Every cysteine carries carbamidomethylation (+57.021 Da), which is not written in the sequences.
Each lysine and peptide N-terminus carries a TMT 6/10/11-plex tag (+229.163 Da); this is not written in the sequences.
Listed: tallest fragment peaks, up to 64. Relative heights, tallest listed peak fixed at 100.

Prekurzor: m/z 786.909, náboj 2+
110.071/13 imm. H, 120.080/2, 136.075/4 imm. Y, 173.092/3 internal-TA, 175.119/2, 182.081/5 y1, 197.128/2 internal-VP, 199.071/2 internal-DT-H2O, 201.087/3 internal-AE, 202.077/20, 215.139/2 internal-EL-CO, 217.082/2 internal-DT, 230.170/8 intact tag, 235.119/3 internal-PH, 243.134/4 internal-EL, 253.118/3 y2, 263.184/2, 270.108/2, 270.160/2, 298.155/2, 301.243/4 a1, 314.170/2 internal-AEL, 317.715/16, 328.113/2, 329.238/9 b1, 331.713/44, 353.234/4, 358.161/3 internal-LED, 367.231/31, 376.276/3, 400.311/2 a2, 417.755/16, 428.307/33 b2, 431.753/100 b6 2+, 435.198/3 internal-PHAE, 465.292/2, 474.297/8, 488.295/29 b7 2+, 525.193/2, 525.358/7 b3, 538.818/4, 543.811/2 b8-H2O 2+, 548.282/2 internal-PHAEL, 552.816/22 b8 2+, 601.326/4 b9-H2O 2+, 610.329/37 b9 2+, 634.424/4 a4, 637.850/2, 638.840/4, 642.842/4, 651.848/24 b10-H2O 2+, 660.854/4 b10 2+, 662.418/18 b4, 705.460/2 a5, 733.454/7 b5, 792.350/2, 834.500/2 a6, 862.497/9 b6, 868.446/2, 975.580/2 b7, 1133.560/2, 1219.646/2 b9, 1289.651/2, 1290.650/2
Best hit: VVPHAELEDTAY, 99%
Molecular formula: C68[13C]4H110N15[15N]O23 | Matched intensity: 68% | Bond coverage: 11 of 11 | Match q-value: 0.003 | Cleavage: one end was not made by the enzyme | Stretches of unproven order: none

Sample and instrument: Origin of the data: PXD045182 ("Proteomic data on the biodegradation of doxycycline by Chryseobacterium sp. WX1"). The sample under study is from Chryseobacterium sp. P567. Experimental condition: strain: WX1; material: cells; time: 24 h; medium: doxycycline degradation medium. Peptides were produced with trypsin as the protease. Fragment spectra were generated by HCD and measured on Orbitrap Exploris 480.